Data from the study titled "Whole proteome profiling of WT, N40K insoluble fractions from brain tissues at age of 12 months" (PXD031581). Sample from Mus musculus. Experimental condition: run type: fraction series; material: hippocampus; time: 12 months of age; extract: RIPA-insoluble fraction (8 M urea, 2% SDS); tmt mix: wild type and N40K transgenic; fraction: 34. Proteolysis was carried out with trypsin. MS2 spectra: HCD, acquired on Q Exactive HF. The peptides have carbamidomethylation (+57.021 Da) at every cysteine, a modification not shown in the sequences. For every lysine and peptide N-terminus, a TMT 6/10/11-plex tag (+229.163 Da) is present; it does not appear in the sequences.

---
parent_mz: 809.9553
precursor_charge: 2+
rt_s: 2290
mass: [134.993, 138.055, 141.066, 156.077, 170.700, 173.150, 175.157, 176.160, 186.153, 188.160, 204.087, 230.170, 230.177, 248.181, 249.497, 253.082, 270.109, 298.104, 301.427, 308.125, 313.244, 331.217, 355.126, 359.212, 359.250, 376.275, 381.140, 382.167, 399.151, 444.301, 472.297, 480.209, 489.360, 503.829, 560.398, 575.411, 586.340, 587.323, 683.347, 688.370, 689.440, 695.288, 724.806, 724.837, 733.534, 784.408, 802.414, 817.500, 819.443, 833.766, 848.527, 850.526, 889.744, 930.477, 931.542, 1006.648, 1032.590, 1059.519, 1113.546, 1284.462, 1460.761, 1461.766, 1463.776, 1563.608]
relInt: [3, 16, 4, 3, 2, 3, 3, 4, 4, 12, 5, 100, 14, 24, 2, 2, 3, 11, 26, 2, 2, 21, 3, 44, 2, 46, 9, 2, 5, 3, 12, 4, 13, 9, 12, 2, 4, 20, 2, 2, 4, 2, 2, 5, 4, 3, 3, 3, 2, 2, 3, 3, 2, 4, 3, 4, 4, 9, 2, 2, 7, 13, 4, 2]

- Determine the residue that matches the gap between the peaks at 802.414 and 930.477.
  Subtraction gives 128.063, which matches the residue mass of glutamine (Q) (128.059).

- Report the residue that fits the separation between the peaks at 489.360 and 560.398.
  Gap 71.038: alanine (A), residue mass 71.037.

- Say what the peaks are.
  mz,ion
376.28,y1 +K
489.36,y2 +L
560.40,y3 +A
689.44,y4 +E
817.50,y5 +Q
931.54,y6 +N
1032.59,y7 +T
359.21,b1 +E
472.30,b2 +I
587.32,b3 +N[Deamidated]
688.37,b4 +T
802.41,b5 +N
930.48,b6 +Q
1059.52,b7 +E
359.25,y1-NH3
784.41,b5-H2O
331.22,a1
444.30,a2
230.17,tag ion

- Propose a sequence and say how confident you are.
  EIN[Deamidated]TNQEALK 99%

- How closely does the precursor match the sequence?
  With a calculated m/z of 809.9562, the error comes to -1.2 ppm.